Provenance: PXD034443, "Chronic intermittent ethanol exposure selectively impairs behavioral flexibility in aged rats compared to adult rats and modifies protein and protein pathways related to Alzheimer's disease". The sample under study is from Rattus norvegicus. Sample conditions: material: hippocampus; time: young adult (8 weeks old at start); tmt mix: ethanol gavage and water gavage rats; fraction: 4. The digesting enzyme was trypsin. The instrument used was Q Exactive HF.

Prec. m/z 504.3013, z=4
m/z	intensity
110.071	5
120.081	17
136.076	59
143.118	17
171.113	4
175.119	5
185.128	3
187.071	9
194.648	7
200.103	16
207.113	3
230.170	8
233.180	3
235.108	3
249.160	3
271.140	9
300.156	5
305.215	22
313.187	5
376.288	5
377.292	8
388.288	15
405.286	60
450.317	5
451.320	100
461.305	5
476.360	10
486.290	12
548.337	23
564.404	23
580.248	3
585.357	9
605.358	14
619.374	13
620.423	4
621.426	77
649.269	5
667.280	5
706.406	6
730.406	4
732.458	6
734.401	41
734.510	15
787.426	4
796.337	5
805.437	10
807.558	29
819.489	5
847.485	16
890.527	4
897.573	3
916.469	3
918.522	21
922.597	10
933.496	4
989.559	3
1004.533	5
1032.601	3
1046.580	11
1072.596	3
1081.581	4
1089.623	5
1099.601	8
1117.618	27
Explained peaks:
- 451.320: y1 +K[TMTpro]
- 564.404: y2 +L
- 621.426: y3 +G
- 734.510: y4 +I
- 897.573: y5 +Y
- 548.337: b2 +DK[TMTpro]
- 605.358: b3 +G
- 734.401: b4 +E
- 847.485: b5 +I
- 918.522: b6 +A
- 1046.580: b7 +Q
- 1117.618: b8 +A
- 1099.601: b8-H2O
- 706.406: a4
- 819.489: a5
- 890.527: a6
- 1089.623: a8
- 143.118: int(IG-CO)
- 171.113: int(IG)
- 185.128: int(IA)
- 187.071: int(GE)
- 200.103: int(AQ)
- 207.113: int(AY-CO)
- 235.108: int(AY)
- 271.140: int(AQA)
- 300.156: int(GEI)
- 313.187: int(IAQ)
- 619.374: int(K[TMTpro]GE)
- 732.458: int(K[TMTpro]GEI)
- 136.076: imm(Y)
- 305.215: cleaved tag
Possible identities: {"DK[TMTpro]GEIAQAYIGLK[TMTpro]": "99%"}
Elemental formula: C79[13C]14H154N18[15N]4O26
Backbone bonds with an ion: 11 of 12
Neutral mass: 2013.176 Da
Order taken from the database: D1-K2